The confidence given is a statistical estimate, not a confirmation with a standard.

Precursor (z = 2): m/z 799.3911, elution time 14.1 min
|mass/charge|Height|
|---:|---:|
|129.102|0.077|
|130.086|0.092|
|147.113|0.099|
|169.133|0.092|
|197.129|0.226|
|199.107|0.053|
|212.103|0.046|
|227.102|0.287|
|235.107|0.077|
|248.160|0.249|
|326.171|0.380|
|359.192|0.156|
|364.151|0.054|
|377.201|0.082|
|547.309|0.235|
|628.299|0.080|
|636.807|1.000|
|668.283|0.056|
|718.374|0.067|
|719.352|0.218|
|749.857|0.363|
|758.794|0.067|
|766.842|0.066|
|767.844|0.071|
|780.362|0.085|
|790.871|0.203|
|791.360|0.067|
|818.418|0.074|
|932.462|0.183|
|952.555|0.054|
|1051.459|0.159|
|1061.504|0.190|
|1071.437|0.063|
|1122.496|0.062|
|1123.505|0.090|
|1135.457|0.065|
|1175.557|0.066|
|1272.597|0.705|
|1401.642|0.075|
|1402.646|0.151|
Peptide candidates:
1) VPEPNENVGDAVQ(deam)TK	firm
Modifications: deamidation on Q13 | Precursor error: +2.8 ppm | Share of listed intensity explained: 85% | Bonds covered: 13 of 14 | Protein: Pogo transposable element with ZNF domain (POGZ, Q7Z3K3) | Organism: Homo sapiens | Precursor neutral mass: 1596.768 Da
Labelled peaks:
y1-H2O	129.102
y1-NH3	130.086
y1	147.113
a2	169.133
b2	197.129
int PE-CO	199.107
int PN	212.103
int PE	227.102
y2	248.160
b3	326.171
y3-H2O	359.192
y3	377.201
y5	547.309
y12-NH3++	628.299
y12++	636.807
y7	719.352
y14++	749.857
b7	780.362
precursor-NH3++	790.871
y8	818.418
y9	932.462
b10	1051.459
y10	1061.504
b11	1122.496
y11	1175.557
y12	1272.597
y13	1401.642

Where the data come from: Taxonomy: Homo sapiens. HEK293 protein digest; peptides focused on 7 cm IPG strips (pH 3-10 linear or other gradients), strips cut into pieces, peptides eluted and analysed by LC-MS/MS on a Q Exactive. Sample details: run type: fraction series; strain: HEK293; material: cells; fraction: 06. Protease: trypsin. Precursors were fragmented using HCD.